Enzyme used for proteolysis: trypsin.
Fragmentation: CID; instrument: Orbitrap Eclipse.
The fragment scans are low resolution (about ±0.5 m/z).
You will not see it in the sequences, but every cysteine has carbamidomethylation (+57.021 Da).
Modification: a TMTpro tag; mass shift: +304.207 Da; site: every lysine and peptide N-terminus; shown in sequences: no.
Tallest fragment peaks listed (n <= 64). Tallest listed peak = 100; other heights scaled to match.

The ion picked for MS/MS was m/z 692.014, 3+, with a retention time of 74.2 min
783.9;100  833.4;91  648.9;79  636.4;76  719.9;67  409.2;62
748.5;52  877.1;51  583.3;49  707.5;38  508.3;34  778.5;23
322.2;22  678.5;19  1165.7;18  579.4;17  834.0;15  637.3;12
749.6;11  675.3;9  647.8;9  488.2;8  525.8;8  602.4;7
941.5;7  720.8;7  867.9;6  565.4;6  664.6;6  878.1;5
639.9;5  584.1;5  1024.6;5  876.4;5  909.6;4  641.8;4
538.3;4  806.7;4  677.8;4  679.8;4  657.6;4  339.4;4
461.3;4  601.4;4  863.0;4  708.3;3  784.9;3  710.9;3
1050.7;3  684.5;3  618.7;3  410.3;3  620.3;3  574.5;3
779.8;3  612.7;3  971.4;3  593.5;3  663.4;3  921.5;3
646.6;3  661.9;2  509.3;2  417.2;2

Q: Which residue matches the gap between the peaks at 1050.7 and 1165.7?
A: It works out to 115.0, which fits aspartate (D) (residue mass 115.0).

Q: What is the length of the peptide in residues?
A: Residue count: 17.

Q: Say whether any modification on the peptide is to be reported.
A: Yes. Modification entry: oxidation on M1.

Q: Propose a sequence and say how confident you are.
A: M[Oxidation]IIAGDEDMAAGAVSFR [almost certain]

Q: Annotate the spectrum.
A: 322.2 [y2] | 409.2 [y3] | 410.3 [y3 M+1] | 508.3 [y4] | 509.3 [y4 M+1] | 565.4 [b2] | 579.4 [y5] | 583.3 [b8^2] | 636.4 [y6] | 637.3 [y6 M+1] | 648.9 [b9^2] | 663.4 [y13^2] | 675.3 [b10-H2O^2] | 678.5 [b3] | 684.5 [b10^2] | 707.5 [y7] | 708.3 [y7 M+1] | 719.9 [b11^2] | 748.5 [b12^2] | 778.5 [y8 or a5] | 783.9 [b13^2] | 806.7 [b5] | 833.4 [b14^2] | 877.1 [b15^2] | 909.6 [y9] | 921.5 [b6] | 1024.6 [y10] | 1050.7 [b7] | 1165.7 [b8]